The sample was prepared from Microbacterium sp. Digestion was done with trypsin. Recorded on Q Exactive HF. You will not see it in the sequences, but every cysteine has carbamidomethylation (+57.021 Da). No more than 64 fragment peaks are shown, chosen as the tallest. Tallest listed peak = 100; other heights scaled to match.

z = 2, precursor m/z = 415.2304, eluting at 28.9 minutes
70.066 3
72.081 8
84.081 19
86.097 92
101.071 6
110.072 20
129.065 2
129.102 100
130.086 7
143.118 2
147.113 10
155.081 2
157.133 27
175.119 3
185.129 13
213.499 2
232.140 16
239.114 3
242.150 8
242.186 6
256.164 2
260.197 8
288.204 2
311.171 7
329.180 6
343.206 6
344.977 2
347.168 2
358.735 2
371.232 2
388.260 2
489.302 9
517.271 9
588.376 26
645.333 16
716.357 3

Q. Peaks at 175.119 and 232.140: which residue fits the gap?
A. Peak-to-peak difference 57.021; matches glycine (G), residue mass 57.021.

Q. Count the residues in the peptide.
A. The peptide is 9 residues long.

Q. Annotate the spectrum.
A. [(86.097, "immonium L/I"), (101.071, "internal-AG-28"), (129.065, "internal-AG"), (157.133, "a2"), (175.119, "y1"), (185.129, "b2"), (232.140, "y2"), (242.150, "b3"), (347.168, "y3"), (517.271, "y5"), (645.333, "y7")]

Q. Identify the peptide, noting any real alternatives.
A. LAGAGIDGR (confidence 0.99)

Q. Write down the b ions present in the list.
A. b2 and b3.